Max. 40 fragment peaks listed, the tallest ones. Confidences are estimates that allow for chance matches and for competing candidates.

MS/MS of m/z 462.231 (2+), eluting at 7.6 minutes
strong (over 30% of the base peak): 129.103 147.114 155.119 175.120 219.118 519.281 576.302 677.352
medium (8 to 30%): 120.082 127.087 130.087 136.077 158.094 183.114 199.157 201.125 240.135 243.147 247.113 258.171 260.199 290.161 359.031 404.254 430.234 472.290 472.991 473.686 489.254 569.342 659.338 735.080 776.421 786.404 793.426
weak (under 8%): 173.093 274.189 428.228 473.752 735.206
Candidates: {"M(+15.99)VTGN(+0.98)GSLK": "99%"}
Mods: oxidation on M1 and deamidation on N5; Formula: C37H66N10O15S; Share of listed intensity explained: 58%; Backbone bonds with an ion: 7 of 8; Protein: DNA mismatch repair protein Msh6 (MSH6, P52701); Residues: 303-311; Observed mass: 922.447 Da
Fragment annotation: y1-H2O 129.103 | y1-NH3 130.087 | y1 147.114 | b2-CH4SO 183.114 | internal-VT 201.125 | a2 219.118 | b2 247.113 | y2 260.199 | y4 404.254 | p-CH4SO++ 430.234 | y5 519.281 | y6 576.302 | y7-H2O 659.338 | y7 677.352 | y8 776.421

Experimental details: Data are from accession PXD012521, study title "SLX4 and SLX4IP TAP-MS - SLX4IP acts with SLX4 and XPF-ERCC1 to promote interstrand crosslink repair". Species: Homo sapiens. Recorded for this sample: strain: HEK293T; material: cells; treatment: untreated; extract: tandem affinity purification (streptavidin and S-protein beads). Protease: trypsin. Run on Q Exactive, fragmented with HCD.